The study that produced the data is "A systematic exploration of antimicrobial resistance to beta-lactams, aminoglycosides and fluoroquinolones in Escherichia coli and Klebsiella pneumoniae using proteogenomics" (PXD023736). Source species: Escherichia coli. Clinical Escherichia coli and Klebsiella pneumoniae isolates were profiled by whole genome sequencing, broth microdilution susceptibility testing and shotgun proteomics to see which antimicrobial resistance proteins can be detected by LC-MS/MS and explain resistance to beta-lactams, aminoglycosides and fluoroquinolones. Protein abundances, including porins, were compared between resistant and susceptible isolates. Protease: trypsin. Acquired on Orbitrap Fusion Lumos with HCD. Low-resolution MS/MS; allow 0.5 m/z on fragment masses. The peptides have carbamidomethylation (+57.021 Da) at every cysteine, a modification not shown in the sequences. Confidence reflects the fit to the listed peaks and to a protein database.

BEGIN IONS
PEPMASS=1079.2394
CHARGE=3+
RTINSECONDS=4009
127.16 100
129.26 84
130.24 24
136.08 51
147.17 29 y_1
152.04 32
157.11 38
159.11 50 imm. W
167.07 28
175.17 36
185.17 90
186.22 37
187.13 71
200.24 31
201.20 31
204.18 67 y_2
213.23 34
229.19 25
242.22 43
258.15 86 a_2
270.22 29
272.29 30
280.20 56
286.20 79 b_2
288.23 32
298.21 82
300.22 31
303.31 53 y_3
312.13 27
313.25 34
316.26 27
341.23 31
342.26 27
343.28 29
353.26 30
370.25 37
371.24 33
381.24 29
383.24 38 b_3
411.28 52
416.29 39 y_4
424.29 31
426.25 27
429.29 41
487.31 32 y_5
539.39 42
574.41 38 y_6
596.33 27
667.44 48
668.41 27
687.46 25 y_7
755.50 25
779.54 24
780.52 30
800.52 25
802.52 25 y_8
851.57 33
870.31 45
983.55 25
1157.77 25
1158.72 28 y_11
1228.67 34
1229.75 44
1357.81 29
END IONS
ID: VWPSILQQIAIAKTEPGDENNQDISALVGK isolated at M+1, favoured, 75%